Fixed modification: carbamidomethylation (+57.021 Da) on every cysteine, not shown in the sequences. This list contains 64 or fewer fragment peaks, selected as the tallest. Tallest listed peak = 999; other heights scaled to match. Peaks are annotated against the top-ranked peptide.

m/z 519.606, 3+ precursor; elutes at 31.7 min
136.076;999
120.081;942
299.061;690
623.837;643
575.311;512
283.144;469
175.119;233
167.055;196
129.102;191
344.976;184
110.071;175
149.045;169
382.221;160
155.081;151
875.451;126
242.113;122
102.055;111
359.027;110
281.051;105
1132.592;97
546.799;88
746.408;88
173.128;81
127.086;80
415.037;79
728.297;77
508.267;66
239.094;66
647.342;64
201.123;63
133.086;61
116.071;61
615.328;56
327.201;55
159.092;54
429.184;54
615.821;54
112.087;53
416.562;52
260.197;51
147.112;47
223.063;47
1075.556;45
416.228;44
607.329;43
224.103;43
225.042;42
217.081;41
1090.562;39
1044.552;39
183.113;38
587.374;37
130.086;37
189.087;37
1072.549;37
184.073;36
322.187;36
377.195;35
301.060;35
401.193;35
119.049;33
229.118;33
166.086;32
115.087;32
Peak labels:
102.055,Imm-E
112.087,Imm-R-NH3
120.081,Imm-F
127.086,internal-PG-CO
136.076,Imm-Y
155.081,internal-PG
159.092,Imm-W
173.128,internal-SI-CO
175.119,y1
183.113,internal-SI-H2O
201.123,internal-SI
224.103,internal-PGS-H2O
229.118,internal-EV
242.113,internal-PGS
283.144,a2
322.187,y2
382.221,y5 2+
416.228,y10 3+
416.562,y10 3+ isotope
508.267,y3
546.799,y8 2+
575.311,y9 2+
615.328,y10-NH3 2+
623.837,y10 2+
647.342,y4-NH3
746.408,y5-NH3
875.451,y6-NH3
1132.592,y9-NH3
First choice: FYPGSIEVRWFR
Confidence in the match: firm, 99%
Runners-up: -
Elemental formula: C76H105N19O17
Theoretical neutral mass: 1555.7936 Da
Explained intensity: 64%
Backbone bonds with an ion: 7 of 11
Observed mass: 1555.796 Da
Residues the ladder does not order: F1-Y2, S5-E7, V8-R9

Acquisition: Sample origin: Homo sapiens. HLA-DQ was affinity purified with anti-DQ antibody SPV-L3, and peptides were acid eluted and desalted on C18 tips. Analysis used nano-LC on a PepMap C18 15 cm column with a 45 min gradient, Q Exactive data-dependent MS/MS, and MaxQuant label-free quantification. The sample: strain: EBV-transformed B-lymphoblastoid cell line; material: cells; medium: RPMI with 10% fetal calf serum; extract: HLA-DQ bound peptides, anti-DQ affinity purification and acid elution; method: nano-LC C18, Q Exactive data-dependent acquisition, positive mode. The method of fragmentation was HCD.